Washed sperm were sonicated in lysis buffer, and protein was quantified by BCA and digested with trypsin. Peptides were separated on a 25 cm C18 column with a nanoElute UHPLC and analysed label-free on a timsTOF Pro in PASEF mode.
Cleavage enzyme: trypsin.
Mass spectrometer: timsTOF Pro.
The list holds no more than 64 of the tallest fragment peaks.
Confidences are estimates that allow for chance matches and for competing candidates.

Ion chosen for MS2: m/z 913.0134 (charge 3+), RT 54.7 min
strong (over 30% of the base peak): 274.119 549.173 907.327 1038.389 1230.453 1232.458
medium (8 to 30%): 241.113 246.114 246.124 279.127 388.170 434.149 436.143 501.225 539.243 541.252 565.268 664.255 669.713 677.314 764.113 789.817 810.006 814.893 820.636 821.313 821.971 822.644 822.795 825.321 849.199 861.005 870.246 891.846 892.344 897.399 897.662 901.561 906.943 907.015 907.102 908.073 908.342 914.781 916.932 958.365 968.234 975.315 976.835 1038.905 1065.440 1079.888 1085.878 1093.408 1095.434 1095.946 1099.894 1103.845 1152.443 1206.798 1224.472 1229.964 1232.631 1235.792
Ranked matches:
- C[Carbamidomethyl]LC[Carbamidomethyl]DLYMHPYC[Carbamidomethyl]C[Carbamidomethyl]C[Carbamidomethyl]DLHPYPY [fairly high, 90%]
Mods: carbamidomethylation on C1, carbamidomethylation on C3, carbamidomethylation on C11, carbamidomethylation on C12 and carbamidomethylation on C13
Error: -7.8 ppm
Explained intensity: 42%
Backbone bonds with an ion: 9 of 19
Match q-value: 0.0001
Peptide ends: one end was not made by the enzyme
Residues the ladder does not order: C1-L2, M7-H8, P9-C11, C12-H16, P17-Y18, P19-Y20
Annotation: [(1232.458, "y18^2"), (549.173, "b4"), (907.327, "precursor-17^3"), (1038.389, "y15^2"), (274.119, "b2"), (1152.443, "y17^2"), (907.015, "precursor-18^3"), (434.149, "b3"), (821.971, "y18^3"), (825.321, "b6"), (539.243, "y4"), (1224.472, "y9"), (1099.894, "b16^2"), (246.124, "a2"), (279.127, "y2"), (1093.408, "b8")]